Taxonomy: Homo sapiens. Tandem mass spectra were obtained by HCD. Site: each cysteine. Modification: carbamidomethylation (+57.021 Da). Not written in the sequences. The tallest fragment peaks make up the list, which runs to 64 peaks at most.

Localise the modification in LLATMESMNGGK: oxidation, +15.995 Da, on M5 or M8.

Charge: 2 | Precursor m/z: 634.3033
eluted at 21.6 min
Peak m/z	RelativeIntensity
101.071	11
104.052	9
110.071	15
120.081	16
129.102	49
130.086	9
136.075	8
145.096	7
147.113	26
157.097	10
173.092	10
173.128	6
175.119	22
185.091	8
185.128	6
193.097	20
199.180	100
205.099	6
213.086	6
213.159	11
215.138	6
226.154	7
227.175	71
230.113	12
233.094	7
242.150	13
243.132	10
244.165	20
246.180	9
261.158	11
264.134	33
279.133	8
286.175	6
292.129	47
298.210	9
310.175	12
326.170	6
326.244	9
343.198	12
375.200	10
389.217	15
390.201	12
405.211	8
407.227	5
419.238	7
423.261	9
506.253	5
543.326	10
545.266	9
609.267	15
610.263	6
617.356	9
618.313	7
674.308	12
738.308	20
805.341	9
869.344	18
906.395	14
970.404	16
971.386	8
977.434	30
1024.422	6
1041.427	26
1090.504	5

Localization to M8 is in line with y6 at 609.267 and y7 at 738.308; localization to M5 is not. Localized to M8: LLATMESM(ox)NGGK.

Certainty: almost certain, 99%
Identified fragments: 147.113 y1 +K, 261.158 y3 +GG, 375.200 y4 +N, 609.267 y6 +SM(ox), 738.308 y7 +E, 869.344 y8 +M, 970.404 y9 +T, 1041.427 y10 +A, 227.175 b2 +LL, 298.210 b3 +A, 129.102 y1-18, 130.086 y1-17, 545.266 y6-64, 674.308 y7-64, 906.395 y9-64, 977.434 y10-64, 1024.422 y10-17, 199.180 a2, 286.175 internal-LAT, 104.052 immonium M